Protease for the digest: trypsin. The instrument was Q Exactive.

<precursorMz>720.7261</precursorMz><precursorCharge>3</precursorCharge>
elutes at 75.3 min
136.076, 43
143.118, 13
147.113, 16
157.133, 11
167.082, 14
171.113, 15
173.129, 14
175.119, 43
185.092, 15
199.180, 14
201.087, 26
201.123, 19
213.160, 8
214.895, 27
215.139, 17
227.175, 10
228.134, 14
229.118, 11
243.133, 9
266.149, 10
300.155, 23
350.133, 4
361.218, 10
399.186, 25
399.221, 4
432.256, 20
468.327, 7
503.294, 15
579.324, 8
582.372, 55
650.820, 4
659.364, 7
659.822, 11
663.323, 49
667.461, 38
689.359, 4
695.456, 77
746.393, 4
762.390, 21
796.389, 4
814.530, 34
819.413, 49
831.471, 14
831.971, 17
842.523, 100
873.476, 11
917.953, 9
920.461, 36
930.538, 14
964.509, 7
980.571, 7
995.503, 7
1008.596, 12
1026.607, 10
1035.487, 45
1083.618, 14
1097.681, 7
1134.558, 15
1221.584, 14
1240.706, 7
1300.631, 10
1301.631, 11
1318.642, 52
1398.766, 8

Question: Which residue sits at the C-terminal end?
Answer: Residue: arginine (R).

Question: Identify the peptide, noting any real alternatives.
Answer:
1) RVVLNIFPSVDTGVC(+57.02)AASVR [very high]

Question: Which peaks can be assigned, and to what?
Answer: y1+ = 175.119, y3+ = 361.218, y4+ = 432.256, y5+ = 503.294, y6+ = 663.323, y7+ = 762.390, y8+ = 819.413, y9+ = 920.461, y10+ = 1035.487, y11+ = 1134.558, y12+ = 1221.584, y13+ = 1318.642, y13++ = 659.822, b4+ = 468.327, b5+ = 582.372, b6+ = 695.456, b7+ = 842.523, b9+ = 1026.607, b11+ = 1240.706, b13+ = 1398.766, y13-H2O+ = 1300.631, y13-H2O++ = 650.820, b9-H2O+ = 1008.596, a6+ = 667.461, a7+ = 814.530, int PS-H2O = 167.082, int PS = 185.092, int VL = 213.160, int LN = 228.134, int PSVD = 399.186, y13-H2O+ 13C = 1301.631

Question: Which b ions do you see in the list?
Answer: b4, b5, b6, b7, b9, b11 and b13.

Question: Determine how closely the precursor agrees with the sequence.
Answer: By calculation the m/z is 720.7246, which means an error of +2.0 ppm.

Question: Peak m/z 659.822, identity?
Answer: At m/z 659.822 the ion is y13++, which denotes the last 13 residues (PSVDTGVCAASVR), charge 2+.